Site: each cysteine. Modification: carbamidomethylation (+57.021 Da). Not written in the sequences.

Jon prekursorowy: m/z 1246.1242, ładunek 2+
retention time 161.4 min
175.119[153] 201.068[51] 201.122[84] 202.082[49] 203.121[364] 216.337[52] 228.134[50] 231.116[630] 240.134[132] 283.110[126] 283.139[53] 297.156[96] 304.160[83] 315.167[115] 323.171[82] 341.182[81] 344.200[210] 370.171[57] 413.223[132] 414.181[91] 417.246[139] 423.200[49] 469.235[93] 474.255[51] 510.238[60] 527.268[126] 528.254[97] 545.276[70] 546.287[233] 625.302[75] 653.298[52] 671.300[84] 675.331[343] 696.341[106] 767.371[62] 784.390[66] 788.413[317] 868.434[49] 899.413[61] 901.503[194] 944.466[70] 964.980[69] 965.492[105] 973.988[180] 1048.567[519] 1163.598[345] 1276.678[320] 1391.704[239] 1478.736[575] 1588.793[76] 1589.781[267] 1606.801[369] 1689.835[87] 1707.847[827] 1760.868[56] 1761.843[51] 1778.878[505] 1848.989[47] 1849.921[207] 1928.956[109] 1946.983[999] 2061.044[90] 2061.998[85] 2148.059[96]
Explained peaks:
175.119,y1+
201.122,int(IS)
202.082,int(SN)
203.121,a2+
231.116,b2+
240.134,int(PAA)
283.139,int(NPA)
297.156,int(ISN-H2O)
304.160,y2+
315.167,int(ISN)
341.182,int(PAAT)
344.200,b3+
370.171,int(SNPA)
413.223,b4-H2O+
417.246,y3+
527.268,b5-H2O+
528.254,b5-NH3+
545.276,b5+
546.287,y4+
625.302,b6-NH3+
675.331,y5+
696.341,b7-NH3+
767.371,b8-NH3+
788.413,y6+
901.503,y7+
964.980,y17-H2O++
973.988,y17++
1048.567,y8+
1163.598,y9+
1276.678,y10+
1391.704,y11+
1478.736,y12+
1588.793,y13-H2O+
1589.781,y13-NH3+
1606.801,y13+
1689.835,y14-H2O+
1707.847,y14+
1760.868,y15-H2O+
1761.843,y15-NH3+
1778.878,y15+
1849.921,y16+
1946.983,y17+
2148.059,y19+
Best candidate: MVISNPAATQSDIDFLIEEIER (very strong)
Mods: none
Calculated mass: 2490.2312 Da
Error: +1.1 ppm
Cleavages seen: 19 of 21
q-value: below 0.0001
Protein match: Glutamate decarboxylase 1 (Gad1, P48318)
Organism: Mus musculus
Neutral mass: 2490.234 Da

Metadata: Organism of origin: Mus musculus. The study asks how loss of the adaptor protein GRB2 in microglia affects brain development and cerebrospinal fluid homeostasis. Whole brains from control (Grb2 fl/fl) mice and hydrocephalic mice with microglia-specific Grb2 deletion (Cx3cr1-Cre Grb2 fl/fl) were compared by label-free proteomics. Conditions of this sample: material: whole brain; genotype: wild type (Grb2 fl/fl control). Proteins were proteolysed with trypsin. The measurements used Q Exactive Plus as the mass spectrometer and HCD for fragmentation.